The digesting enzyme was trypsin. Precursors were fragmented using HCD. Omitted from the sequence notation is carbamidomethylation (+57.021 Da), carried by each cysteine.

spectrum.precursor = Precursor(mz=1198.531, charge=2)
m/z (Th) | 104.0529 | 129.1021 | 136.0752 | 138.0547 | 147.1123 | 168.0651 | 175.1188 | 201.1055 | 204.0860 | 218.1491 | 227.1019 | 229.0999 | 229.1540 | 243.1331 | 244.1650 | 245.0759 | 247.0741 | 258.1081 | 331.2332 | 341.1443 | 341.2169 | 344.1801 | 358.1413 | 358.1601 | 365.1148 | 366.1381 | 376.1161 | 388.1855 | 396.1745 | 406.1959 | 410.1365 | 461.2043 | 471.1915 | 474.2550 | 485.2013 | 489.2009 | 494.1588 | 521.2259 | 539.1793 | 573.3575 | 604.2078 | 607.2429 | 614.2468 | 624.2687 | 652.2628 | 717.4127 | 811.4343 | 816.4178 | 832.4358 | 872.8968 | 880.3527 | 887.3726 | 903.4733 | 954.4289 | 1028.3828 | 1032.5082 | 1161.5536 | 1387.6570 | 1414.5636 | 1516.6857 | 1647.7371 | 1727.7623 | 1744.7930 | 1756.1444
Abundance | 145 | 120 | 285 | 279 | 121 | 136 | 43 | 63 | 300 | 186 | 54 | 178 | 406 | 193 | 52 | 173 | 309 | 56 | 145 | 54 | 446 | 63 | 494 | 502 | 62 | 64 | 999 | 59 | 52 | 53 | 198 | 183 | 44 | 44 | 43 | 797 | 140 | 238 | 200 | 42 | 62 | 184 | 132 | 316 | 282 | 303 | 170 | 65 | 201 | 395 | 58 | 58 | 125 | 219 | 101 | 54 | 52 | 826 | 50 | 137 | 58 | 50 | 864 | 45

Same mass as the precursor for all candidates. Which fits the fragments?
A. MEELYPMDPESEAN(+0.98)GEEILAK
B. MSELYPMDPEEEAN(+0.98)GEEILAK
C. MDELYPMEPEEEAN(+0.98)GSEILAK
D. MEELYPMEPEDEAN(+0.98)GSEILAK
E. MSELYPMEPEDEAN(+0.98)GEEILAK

Answer: C

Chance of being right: 99%
Fragment annotation: 104.0529 is immonium M, 129.1021 is y1-H2O, 136.0752 is immonium Y, 147.1123 is y1, 201.1055 is internal PM-CO, 218.1491 is y2, 227.1019 is internal EP, 229.0999 is internal PM, 243.1331 is internal EL, 245.0759 is internal DE, 247.0741 is b2, 331.2332 is y3, 358.1413 is internal PME, 358.1601 is internal DEL, 376.1161 is b3, 388.1855 is internal ELY-H2O, 406.1959 is internal ELY, 461.2043 is a4, 471.1915 is b4-H2O, 489.2009 is b4, 521.2259 is internal DELY, 573.3575 is y5, 624.2687 is a5, 652.2628 is b5, 717.4127 is y7, 832.4358 is y8, 872.8968 is y16++, 880.3527 is b7, 903.4733 is y9, 954.4289 is y17++, 1032.5082 is y10, 1161.5536 is y11, 1387.6570 is y13, 1516.6857 is y14, 1647.7371 is y15, 1727.7623 is y16-NH3, 1744.7930 is y16